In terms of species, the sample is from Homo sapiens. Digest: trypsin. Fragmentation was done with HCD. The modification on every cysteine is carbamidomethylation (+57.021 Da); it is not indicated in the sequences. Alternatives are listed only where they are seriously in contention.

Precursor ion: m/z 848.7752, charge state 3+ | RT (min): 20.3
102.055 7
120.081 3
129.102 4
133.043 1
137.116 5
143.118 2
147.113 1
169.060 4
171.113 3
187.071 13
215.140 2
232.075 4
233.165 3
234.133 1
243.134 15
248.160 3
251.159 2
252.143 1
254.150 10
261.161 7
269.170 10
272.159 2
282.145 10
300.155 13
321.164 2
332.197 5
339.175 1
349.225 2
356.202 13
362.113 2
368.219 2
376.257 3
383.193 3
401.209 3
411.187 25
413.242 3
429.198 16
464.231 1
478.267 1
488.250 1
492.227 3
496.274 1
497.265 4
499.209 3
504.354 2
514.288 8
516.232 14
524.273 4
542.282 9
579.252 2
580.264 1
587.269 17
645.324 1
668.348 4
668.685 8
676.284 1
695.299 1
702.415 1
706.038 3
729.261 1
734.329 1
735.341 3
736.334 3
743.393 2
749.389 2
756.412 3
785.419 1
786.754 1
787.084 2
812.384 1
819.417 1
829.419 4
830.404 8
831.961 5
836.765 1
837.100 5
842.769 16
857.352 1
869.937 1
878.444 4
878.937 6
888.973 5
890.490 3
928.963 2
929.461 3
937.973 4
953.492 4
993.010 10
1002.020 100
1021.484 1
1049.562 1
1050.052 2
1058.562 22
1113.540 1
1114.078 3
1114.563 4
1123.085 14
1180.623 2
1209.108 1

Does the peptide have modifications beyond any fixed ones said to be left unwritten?
Nope.

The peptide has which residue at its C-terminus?
K = lysine.

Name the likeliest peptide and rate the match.
EGLELPEDEEEKKKQEEKKTK - almost certain

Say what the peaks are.
147.113 = y1, 248.160 = y2, 376.257 = y3, 504.354 = y4, 890.490 = y7, 702.415 = y11(2+), 888.973 = y14(2+), 953.492 = y15(2+), 1002.020 = y16(2+), 1058.562 = y17(2+), 1123.085 = y18(2+), 786.754 = y19(3+), 187.071 = b2, 300.155 = b3, 429.198 = b4, 542.282 = b5, 129.102 = y1-H2O, 993.010 = y16-H2O(2+), 1049.562 = y17-H2O(2+), 1050.052 = y17-NH3(2+), 1114.078 = y18-H2O(2+), 1114.563 = y18-NH3(2+), 169.060 = b2-H2O, 282.145 = b3-H2O, 411.187 = b4-H2O, 524.273 = b5-H2O, 102.055 = a1, 272.159 = a3, 514.288 = a5, 842.769 = precursor-H2O(3+), 143.118 = int GL-CO, 171.113 = int GL, 215.140 = int LE-CO, 243.134 = int LE, 413.242 = int GLEL, 516.232 = int EEEK, 729.261 = int PEDEEE, 787.084 = y19(3+) 13C